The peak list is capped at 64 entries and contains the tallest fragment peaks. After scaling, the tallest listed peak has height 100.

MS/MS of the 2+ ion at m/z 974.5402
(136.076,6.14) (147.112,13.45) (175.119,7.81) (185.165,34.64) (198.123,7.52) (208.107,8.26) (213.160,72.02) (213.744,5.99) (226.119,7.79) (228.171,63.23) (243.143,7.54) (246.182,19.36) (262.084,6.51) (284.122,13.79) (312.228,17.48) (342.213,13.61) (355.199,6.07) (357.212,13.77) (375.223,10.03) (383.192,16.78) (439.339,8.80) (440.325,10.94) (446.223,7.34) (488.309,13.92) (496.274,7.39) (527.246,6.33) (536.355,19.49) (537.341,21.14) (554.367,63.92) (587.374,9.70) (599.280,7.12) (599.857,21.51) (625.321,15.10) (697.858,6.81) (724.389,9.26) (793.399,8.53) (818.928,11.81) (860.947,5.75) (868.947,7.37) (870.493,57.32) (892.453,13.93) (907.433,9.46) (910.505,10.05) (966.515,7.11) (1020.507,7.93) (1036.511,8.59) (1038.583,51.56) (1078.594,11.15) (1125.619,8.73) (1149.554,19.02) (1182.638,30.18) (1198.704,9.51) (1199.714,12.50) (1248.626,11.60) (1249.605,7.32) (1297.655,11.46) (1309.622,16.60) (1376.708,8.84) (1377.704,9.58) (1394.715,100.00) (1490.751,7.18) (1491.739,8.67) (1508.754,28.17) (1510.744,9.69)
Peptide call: VIVKNPDGSPAPGEVIEVK
How sure: 0.99
Modified residues: none
Chemical formula: C87H146N22O28
Calculated monoisotopic mass: 1947.0677 Da
Mass error: -0.9 ppm
Explained intensity: 76%
Bonds covered: 14 of 18
Observed mass: 1947.066 Da
Stretches of unproven order: V1-I2, P10-A11, P12-E14
Peaks accounted for: 147.11 [y1+]; 185.17 [a2+]; 213.16 [b2+]; 226.12 [int(APG)]; 228.17 [y2-H2O+]; 243.14 [int(KN)]; 246.18 [y2+]; 284.12 [int(PGE)]; 312.23 [b3+]; 342.21 [int(VKN)]; 357.21 [y3-H2O+]; 375.22 [y3+]; 383.19 [int(PGEV)]; 440.33 [b4+]; 488.31 [y4+]; 496.27 [int(PGEVI)]; 536.36 [b5-H2O+]; 537.34 [b5-NH3+]; 554.37 [b5+]; 587.37 [y5+]; 625.32 [int(PGEVIE)]; 697.86 [y14++]; 818.93 [y16++]; 870.49 [y8+]; 910.51 [b9+]; 1038.58 [y10+]; 1078.59 [b11+]; 1125.62 [y11+]; 1182.64 [y12+]; 1297.66 [y13+]; 1376.71 [y14-H2O+]; 1377.70 [y14-NH3+]; 1394.72 [y14+]; 1490.75 [y15-H2O+]; 1491.74 [y15-NH3+]; 1508.75 [y15+]

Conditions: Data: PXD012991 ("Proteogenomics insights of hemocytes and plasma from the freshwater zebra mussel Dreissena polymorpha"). The sample was sourced from Dreissena polymorpha. Proteogenomic study of zebra mussel hemolymph combining RNA-seq-derived protein databases with shotgun proteomics to discover immune proteins in hemocytes and plasma. Four hemolymph-derived protein samples were analysed. Cleavage enzyme: trypsin. Analysis was carried out on Q Exactive.